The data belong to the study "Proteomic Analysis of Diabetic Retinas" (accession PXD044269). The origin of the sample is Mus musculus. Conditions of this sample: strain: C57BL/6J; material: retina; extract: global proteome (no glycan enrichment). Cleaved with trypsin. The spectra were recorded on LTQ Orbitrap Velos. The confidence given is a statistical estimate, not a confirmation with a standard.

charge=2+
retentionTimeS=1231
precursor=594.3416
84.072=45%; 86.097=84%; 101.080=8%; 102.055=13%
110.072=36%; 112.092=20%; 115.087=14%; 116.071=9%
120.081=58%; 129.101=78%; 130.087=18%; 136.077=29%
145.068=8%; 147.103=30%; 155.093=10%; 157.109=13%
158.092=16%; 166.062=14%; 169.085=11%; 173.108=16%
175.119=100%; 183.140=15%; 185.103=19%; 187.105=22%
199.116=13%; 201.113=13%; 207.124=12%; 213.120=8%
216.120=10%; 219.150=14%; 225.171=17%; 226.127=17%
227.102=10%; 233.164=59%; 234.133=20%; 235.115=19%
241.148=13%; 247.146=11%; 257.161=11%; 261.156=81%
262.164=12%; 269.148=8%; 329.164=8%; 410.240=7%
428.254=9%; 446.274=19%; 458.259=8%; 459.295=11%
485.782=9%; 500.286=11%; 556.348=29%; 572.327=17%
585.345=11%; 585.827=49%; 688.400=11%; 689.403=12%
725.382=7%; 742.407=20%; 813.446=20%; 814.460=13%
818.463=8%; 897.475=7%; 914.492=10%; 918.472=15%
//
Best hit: RLTELEATVR, 0.99
PTMs: none | Elemental formula: C50H90N16O17 | Cleavages seen: 5 of 9 | Taxon: Mus musculus | Measured neutral mass: 1186.669 Da | Order not shown by the fragments: R1-E4, L5-E6
Interpreted peaks: Imm-L/I 86.10, Imm-E 102.06, y1-H2O 157.11, y1-NH3 158.09, y1 175.12, y2-NH3 257.16, y4-H2O 428.25, y4 446.27, b4 500.29, parent-H2O^2 585.35, parent-NH3^2 585.83, y6 688.40, b6-NH3 725.38, b6 742.41, b7 813.45, b8-NH3 897.48, b8 914.49